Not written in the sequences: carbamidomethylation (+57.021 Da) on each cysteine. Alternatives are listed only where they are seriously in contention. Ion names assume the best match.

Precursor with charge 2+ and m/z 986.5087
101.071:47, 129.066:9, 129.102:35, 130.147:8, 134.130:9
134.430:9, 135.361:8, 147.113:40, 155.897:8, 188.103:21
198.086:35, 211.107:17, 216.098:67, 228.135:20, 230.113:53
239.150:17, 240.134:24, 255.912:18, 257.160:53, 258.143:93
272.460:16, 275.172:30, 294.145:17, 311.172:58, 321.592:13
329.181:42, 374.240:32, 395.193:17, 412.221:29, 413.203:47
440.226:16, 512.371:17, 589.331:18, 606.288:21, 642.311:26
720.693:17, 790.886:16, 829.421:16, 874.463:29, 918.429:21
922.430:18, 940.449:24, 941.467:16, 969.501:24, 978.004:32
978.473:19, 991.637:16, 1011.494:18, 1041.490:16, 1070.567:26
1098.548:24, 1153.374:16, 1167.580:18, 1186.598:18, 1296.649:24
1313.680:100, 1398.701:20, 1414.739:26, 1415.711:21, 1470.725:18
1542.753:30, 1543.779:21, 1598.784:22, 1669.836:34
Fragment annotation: a1 101.071 | y1-18 129.102 | y1 147.113 | a2 188.103 | b2-18 198.086 | b2 216.098 | int(QV) 228.135 | int(TQ) 230.113 | y2-18 257.160 | y2-17 258.143 | y2 275.172 | b3-18 311.172 | b3 329.181 | y3 374.240 | b4-18 412.221 | b4-17 413.203 | int(PGRE) 440.226 | y5 589.331 | b6-17 642.311 | b15-18^2 790.886 | y8 874.463 | parent-17^2 978.004 | b10 1098.548 | y12-17 1296.649 | y12 1313.680 | y13 1414.739 | b14 1470.725 | b15 1598.784
Proposed peptide: QSLTQTPGREPSTSQVQK
Posterior probability: 99%
Elemental formula: C81H138N26O31; Theoretical neutral mass: 1971.0021 Da; Bonds covered: 10 of 17; Precursor neutral mass: 1971.003 Da

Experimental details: These are HCD spectra. These are synthetic peptides, not a digest.